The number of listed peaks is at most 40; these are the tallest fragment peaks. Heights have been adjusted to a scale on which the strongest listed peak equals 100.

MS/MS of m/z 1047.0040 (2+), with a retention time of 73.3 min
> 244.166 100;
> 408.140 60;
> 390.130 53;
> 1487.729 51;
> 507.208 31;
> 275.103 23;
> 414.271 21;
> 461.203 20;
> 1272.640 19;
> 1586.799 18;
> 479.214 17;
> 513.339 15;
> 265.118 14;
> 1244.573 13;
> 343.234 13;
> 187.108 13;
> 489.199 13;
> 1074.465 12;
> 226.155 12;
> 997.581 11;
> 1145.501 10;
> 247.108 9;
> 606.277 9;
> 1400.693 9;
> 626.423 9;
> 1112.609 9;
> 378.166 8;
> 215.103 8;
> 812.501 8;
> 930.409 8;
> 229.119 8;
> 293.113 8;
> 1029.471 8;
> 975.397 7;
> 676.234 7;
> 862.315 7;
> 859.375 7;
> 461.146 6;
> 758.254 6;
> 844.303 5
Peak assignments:
244.166 y(2) +PK
343.234 y(3) +V
414.271 y(4) +A
513.339 y(5) +V
626.423 y(6) +L
812.501 y(7) +W
997.581 y(9) +GQ
1112.609 y(10) +D
1272.640 y(11) +C(+57.02)
1400.693 y(12) +Q
1487.729 y(13) +S
1586.799 y(14) +V
293.113 b(2) +EY
408.140 b(3) +D
507.208 b(4) +V
606.277 b(5) +V
226.155 y(2)-H2O
275.103 b(2)-H2O
390.130 b(3)-H2O
489.199 b(4)-H2O
265.118 a(2)
479.214 a(4)
187.108 int VS
215.103 int DV
378.166 int YDV
461.146 int QC(+57.02)DG
Sequences that fit:
1. EYDVVSQC(+57.02)DGQWLVAVPK (0.99)
PTMs: carbamidomethylation on C8
Molecular formula: C93H141N23O30S
Theoretical neutral mass: 2091.9935 Da
Mass error: -0.0 ppm
Backbone bonds with an ion: 14 of 17
From protein: Uncharacterized protein (EHI_024530, C4M0J5)
Protein positions: 239-256
Organism: Entamoeba histolytica
Precursor neutral mass: 2091.993 Da

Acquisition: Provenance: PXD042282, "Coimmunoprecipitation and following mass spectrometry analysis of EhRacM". Material from Entamoeba histolytica HM-1:IMSS was analysed. Sample details: strain: HM-1:IMSS; material: trophozoites; genotype: HA-EhRacM overexpression; treatment: DSP crosslinking; medium: BIS medium; extract: anti-HA co-immunoprecipitation eluate. The digesting enzyme was trypsin. Spectra were acquired on Orbitrap Fusion Lumos.